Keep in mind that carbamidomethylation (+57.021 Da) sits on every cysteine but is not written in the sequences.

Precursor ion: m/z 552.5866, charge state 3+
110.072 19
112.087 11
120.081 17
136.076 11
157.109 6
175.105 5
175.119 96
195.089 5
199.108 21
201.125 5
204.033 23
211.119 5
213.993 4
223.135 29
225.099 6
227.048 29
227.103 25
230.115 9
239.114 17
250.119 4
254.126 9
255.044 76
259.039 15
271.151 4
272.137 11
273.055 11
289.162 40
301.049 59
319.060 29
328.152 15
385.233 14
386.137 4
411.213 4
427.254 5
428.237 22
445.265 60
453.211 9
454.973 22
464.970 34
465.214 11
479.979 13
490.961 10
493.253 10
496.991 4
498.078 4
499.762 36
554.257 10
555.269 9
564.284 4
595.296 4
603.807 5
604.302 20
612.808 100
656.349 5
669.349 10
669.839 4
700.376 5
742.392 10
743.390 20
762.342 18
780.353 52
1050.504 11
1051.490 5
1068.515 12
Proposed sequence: [Carbamyl]-CDLPETHSLDNRR
Match probability: 90%
Other possibilities: n/a
Monoisotopic mass: 1654.7482 Da
Explained intensity: 41%
Protein match: Interferon alpha-1/13 (IFNA1, P01562)
Residues the ladder does not order: C1-D2, T6-D10, N11-R12
Assignments: y10^2 (612.808); y1 (175.119); y3 (445.265); y8^2 (499.762); y3^2 (223.135); y3-NH3 (428.237); y10-NH3^2 (604.302); immonium H (110.072); internal PET (328.152); immonium R-NH3 (112.087); internal PETH (465.214); y4-NH3^2 (272.137); y6-H2O (742.392); y11^2 (669.349); internal HSLD (453.211); y1-H2O (157.109); y10-H2O^2 (603.807); y3-H2O (427.254); y5-NH3 (656.349); y9^2 (564.284)

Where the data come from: Sample from Homo sapiens. Fragmentation | HCD.